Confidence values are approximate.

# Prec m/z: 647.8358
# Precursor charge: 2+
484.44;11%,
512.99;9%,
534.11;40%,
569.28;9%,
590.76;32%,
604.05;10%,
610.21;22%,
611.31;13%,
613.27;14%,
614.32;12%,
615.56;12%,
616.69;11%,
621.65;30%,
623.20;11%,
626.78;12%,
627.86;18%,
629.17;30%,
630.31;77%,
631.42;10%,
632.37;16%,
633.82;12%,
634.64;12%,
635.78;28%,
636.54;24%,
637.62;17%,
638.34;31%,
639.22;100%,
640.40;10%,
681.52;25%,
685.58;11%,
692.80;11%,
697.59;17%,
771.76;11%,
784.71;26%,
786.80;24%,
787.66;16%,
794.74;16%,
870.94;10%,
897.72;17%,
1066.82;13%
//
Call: LDTGNLAFQSTK 90%
Modified residues: none
Mass error: +0.4 ppm
Bonds covered: 4 of 11
Protein: Agglutinin domain-containing protein (SELMODRAFT_424555, D8SQA4)
Position in protein: 95-106
Species: Selaginella moellendorffii
Neutral mass: 1293.657 Da
Residues the ladder does not order: L1-D2, T3-N5, F8-K12
Assignments: 484.44: b5-NH3; 534.11: y10(2+); 639.22: precursor-H2O(2+); 681.52: y6; 685.58: b7; 794.74: y7; 1066.82: y10

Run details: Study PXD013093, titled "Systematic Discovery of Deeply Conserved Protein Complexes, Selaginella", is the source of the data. Derived from Selaginella moellendorffii. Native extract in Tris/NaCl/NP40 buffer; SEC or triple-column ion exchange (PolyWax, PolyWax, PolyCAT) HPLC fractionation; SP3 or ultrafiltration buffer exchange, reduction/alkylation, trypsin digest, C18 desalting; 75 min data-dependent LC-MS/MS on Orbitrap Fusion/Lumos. Experimental condition: run type: fraction series; material: green tissue; extract: native protein extract, size exclusion chromatography; fraction: SEC fraction 30. Protease used: trypsin. Mass spectrometer: Orbitrap Fusion Lumos. Fragment tolerance: 0.5 m/z.